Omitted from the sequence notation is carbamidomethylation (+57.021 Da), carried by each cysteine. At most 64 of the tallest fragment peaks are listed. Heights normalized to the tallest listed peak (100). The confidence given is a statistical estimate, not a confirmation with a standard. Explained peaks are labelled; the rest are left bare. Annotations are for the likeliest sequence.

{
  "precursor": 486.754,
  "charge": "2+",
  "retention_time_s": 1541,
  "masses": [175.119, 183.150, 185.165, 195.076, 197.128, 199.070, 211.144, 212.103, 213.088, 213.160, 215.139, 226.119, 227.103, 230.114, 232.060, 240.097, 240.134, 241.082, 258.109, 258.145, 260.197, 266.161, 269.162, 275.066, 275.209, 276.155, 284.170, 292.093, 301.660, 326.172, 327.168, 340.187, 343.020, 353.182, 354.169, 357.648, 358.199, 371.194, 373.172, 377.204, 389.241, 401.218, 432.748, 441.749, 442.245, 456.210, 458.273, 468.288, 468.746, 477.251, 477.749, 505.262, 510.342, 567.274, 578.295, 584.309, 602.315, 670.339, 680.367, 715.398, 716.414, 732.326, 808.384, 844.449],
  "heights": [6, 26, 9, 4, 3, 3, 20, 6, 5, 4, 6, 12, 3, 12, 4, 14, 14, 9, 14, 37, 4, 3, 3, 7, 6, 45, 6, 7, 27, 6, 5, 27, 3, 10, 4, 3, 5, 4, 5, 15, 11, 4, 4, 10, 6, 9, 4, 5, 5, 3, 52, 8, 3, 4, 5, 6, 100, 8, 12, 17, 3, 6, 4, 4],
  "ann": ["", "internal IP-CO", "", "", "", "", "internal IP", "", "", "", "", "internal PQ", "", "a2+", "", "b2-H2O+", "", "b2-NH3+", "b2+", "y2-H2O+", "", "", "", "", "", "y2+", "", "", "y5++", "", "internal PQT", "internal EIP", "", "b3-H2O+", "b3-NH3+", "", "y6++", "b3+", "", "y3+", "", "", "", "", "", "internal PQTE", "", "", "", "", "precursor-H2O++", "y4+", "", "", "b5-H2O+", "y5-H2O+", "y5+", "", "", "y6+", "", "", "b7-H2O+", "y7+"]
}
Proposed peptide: QEIPQTEK
Estimated probability: 0.99
Mods: none
Matched intensity: 71%
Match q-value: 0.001
Protein: GDP-mannose 4,6-dehydratase (rfbD, O67175)
Residues: 135-142
Specificity: one end was not made by the enzyme
Stretches of unproven order: E7-K8

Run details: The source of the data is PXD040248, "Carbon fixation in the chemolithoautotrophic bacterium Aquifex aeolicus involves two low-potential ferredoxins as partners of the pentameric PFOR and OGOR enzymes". Species: Aquifex aeolicus. Conditions of this sample: strain: VF5; material: cells; medium: SME mineral medium with thiosulfate under H2/CO2; time: late exponential phase; extract: total protein extract (5% SDS), S-Trap digestion. Cleaved with trypsin. Instrument: Q Exactive, HCD.